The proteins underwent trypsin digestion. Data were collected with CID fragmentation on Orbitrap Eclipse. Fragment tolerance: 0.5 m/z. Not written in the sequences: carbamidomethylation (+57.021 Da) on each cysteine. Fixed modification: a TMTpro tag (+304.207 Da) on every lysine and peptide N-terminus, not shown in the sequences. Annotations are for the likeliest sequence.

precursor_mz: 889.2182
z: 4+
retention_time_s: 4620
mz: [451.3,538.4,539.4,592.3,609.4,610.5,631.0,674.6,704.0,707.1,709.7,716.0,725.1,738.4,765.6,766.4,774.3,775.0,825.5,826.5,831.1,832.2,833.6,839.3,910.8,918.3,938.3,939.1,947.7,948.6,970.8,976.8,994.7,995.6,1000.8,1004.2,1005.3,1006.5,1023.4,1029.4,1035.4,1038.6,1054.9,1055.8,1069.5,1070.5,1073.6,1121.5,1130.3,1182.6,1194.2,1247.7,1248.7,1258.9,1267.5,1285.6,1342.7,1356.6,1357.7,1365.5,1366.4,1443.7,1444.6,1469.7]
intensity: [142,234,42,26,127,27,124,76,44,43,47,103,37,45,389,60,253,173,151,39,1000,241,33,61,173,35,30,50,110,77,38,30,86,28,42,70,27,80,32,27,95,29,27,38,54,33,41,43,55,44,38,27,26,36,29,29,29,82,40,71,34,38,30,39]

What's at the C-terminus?
Lysine [K].

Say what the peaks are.
mz,ion
451.3,y1
538.4,y2
539.4,y2 isotope
592.3,y3-NH3
609.4,y3
610.5,y3 isotope
631.0,b8++
716.0,b10-H2O++
738.4,y4
765.6,b11-H2O++
774.3,b11++
825.5,y5
826.5,y5 isotope
831.1,b12++
947.7,y15++
994.7,b15++
1004.2,y16++
1038.6,y7
1073.6,b17++
1194.2,b19++
1356.6,b22-H2O++ or b22-NH3++

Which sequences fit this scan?
EHEYLGNLSTVLPTEGTLQENVSEASK - 99%

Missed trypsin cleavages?
No missed cleavages.

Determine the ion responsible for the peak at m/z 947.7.
That peak, m/z 947.7, is y15++: the last 15 residues (PTEGTLQENVSEASK), charge 2+.